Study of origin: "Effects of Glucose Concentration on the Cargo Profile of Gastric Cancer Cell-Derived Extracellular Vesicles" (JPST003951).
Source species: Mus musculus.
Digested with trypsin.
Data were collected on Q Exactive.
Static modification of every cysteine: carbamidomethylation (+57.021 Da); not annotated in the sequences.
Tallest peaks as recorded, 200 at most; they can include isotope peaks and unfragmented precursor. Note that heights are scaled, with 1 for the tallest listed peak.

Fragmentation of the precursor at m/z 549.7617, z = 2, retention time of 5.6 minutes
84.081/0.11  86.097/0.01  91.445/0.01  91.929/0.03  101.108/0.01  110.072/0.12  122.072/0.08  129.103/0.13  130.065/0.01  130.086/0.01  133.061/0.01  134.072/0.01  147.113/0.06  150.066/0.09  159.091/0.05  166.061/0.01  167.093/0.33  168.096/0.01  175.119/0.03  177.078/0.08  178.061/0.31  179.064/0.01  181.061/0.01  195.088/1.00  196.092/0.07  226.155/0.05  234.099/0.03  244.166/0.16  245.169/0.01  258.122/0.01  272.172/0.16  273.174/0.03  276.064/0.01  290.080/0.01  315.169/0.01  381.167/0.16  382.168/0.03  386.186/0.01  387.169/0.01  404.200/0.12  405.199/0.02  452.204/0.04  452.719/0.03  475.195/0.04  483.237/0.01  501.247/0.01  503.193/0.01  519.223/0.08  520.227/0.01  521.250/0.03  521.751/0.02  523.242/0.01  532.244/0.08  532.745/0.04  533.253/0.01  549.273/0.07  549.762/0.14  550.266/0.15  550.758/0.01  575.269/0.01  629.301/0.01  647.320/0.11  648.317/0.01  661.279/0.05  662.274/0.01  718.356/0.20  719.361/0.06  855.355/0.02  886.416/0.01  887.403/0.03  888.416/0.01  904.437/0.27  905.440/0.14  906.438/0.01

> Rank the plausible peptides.
GHWAKDCPK (99%)

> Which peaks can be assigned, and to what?
84.081: immonium K-NH3
101.108: immonium K
110.072: immonium H
129.103: y1-H2O
130.086: y1-NH3
147.113: y1
159.091: immonium W
167.093: a2
168.096: a2 iso1
177.078: b2-H2O
195.088: b2
196.092: b2 iso1
226.155: y2-H2O
244.166: y2
245.169: y2 iso1
258.122: internal-WA
276.064: internal-DC
315.169: internal-AKD
381.167: b3
382.168: b3 iso1
386.186: y3-H2O
387.169: y3-NH3
404.200: y3
405.199: y3 iso1
452.204: b4
452.719: y7^2
475.195: internal-AKDC
501.247: internal-WAKD
519.223: y4
520.227: y4 iso1
521.250: y8^2
521.751: y8^2 iso1
549.762: p^2
550.266: p^2 iso1
647.320: y5
648.317: y5 iso1
718.356: y6
719.361: y6 iso1
855.355: b7
887.403: y7-NH3
904.437: y7
905.440: y7 iso1
906.438: y7 iso2